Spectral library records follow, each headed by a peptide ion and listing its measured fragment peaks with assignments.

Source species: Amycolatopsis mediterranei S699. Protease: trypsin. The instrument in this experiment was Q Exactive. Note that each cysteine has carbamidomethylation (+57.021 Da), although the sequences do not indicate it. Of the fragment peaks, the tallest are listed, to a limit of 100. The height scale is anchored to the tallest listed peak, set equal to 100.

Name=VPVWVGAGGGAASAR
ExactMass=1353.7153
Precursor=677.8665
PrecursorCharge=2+
M/Z          Rel. Int.    annotation
======================================
101.0710     2
102.0550     2
110.0712     5
127.0866     2
129.1020     6
136.0755     1
143.1178     1
147.1125     5
155.0812     1
159.0912     13           imm. W
169.1334     27           a2
172.0710     1            internal GGG
175.1194     8            y1
178.0524     4
181.0968     1
183.1487     5
197.1282     49           b2
201.1224     1
207.6902     10
210.0251     2
211.1432     2
218.1488     1
240.1334     1
244.1645     4
258.1612     10           internal VW-CO
269.1237     1
278.1856     4            b3-H2O
286.1548     11           internal VW
296.1967     19           b3
315.2030     1
328.1619     1
333.1875     1            y3
350.2432     1
353.2162     2
355.2139     2
383.2072     27           internal PVW
385.2231     2            internal VWV
424.1867     1
454.2814     18           a4
482.2756     32           b4
515.2809     2
521.7570     2            y12-NH3 2+
530.7585     1
532.2799     2            y6
539.2916     4
553.3435     5
555.2645     1
581.3461     9            b5
582.3423     5
589.3033     7            y7
592.2913     5
610.3344     2            internal PVWVGA
628.3293     4            y14 2+
646.3279     24           y8
668.8210     2
717.3626     14           y9
746.3574     2
757.3650     2            y10-NH3
774.3844     100          y10
845.4312     6
873.4525     57           y11
875.4499     4
958.5020     3
972.4224     1
973.4428     7
1029.5468    3
1059.5308    46           y12
1158.6075    16           y13
1160.5851    1
1256.6614    2
$$$$
Match probability: 0.99

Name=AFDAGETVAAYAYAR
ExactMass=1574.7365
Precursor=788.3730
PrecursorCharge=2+
M/Z          Rel. Int.    annotation
======================================
120.0808     41           imm. F
129.1025     23
130.0862     4
136.0752     4            imm. Y
147.1123     13
159.0756     4            internal DA-CO
167.0813     6
173.1277     4
175.1189     17           y1
185.0907     7
185.1647     37
187.0715     6            internal DA
191.1172     43           a2
210.0251     5
213.0864     16
213.1592     46
218.1494     6
219.1124     25           b2
219.1494     16
228.1336     13
242.1496     13           internal VAA
244.0939     4            internal DAG
246.1538     4            y2
247.1435     5
258.1086     15           internal AGE
263.1019     17           internal FD
270.1083     15
276.1697     21
296.1238     4
312.2282     12
314.1336     6
315.1312     5
319.1970     18
334.1388     62           b3
373.1376     5            internal DAGE
385.1727     4
409.2132     6            y3
410.1631     6
480.2538     14           y4
513.2659     7
531.2762     82
541.2552     5
555.2322     4
627.3032     14
627.8035     14
636.3181     4
636.8102     5
643.3232     24           y5
644.3531     18
655.8329     5
664.8380     48
690.3378     6
714.3586     35           y6
731.3868     14
743.4227     18
744.4364     24
785.3919     100          y7
803.4123     6
857.5060     5
884.4556     49           y8
890.4457     18
901.4941     5
913.5285     6
914.5320     14
957.4767     4
972.4213     5
973.4302     6
985.5125     71           y9
986.5020     18
1000.5626    6
1001.5626    18
1059.5625    4
1076.5253    18
1114.5458    25           y10
1116.5786    5
1171.5751    67           y11
1206.5710    5
1231.6031    15
1242.6136    26           y12
1271.6340    14
1328.6829    11
1329.6641    6
1333.6478    12
1357.6301    24           y13
$$$$
Match probability: 0.99

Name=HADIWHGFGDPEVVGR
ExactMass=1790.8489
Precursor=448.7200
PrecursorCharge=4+
M/Z          Rel. Int.    annotation
======================================
158.0929     15           y1-NH3
171.1494     5            internal VV-CO
172.1081     4
175.1188     32           y1
177.1015     3            internal GF-CO
181.1081     12           a2
199.1075     4            internal PE-CO
199.1437     3            internal VV
205.0972     3            internal GF
209.1031     30           b2
210.0249     5
215.1138     18           y2-NH3
215.6425     4            y4 2+
227.1015     18           internal PE
232.1398     40           y2
303.6516     4
314.1815     5            y3-NH3
319.6851     3            y6-H2O 2+
324.1335     9            b3
328.6898     4            y6 2+
331.2083     97           y3
366.6835     13
377.1463     8            internal GFGD
380.6792     10           b6 2+
409.1881     19           b7 2+
430.2764     76           y4
437.2150     11           b4
468.7258     3
482.3790     3
482.7215     9            b8 2+
511.2383     11           b9 2+
514.2004     15
519.7465     3
541.3043     17           y5-H2O
559.3180     13           y5
559.7365     3
568.7476     100          b10 2+
595.2956     5            a5
617.2715     5            b11 2+
623.2919     10           b5
624.2877     3
681.7953     5            b12 2+
700.2833     4
760.3577     4            b6
813.3672     4
928.3875     12
999.4214     5
1000.4401    3
1136.4873    11           b10
$$$$
Match probability: 0.99

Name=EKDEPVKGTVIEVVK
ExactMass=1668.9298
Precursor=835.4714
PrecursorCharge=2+
M/Z          Rel. Int.    annotation
======================================
129.1016     30           y1-H2O
130.0864     6            y1-NH3
147.1125     22           y1
174.0384     4
175.1191     5
199.1814     6
210.0249     14
230.0775     23
240.1347     20           b2-H2O
246.1807     32           y2
315.1671     6
325.2237     5            internal PVK
343.1629     15
345.2495     8            y3
373.1736     5            b3
414.1967     6
474.2951     6            y4
484.2061     8            b4-H2O
497.2350     8
502.2138     17           b4
585.3089     100
640.3848     9            y12-H2O 2+
649.3889     5            y12 2+
654.3557     6            b12-H2O 2+
663.3522     17           b12 2+
684.3796     20
703.8757     5            b13-H2O 2+
706.9120     6            y13 2+
712.8881     15           b13 2+
762.4214     5            b14 2+
782.4062     6
812.4368     5
826.4626     54           precursor-H2O 2+
844.5175     17           y8
869.4585     42
923.5591     5
970.4980     37
972.6009     7            y9
987.4308     5
1041.5436    22
1153.6152    6
1156.5698    26
1168.7323    40           y11
1257.6198    40
1325.6964    15           b12
1328.6543    7
1424.7557    22           b13
1523.8333    7            b14
$$$$
Match probability: 0.99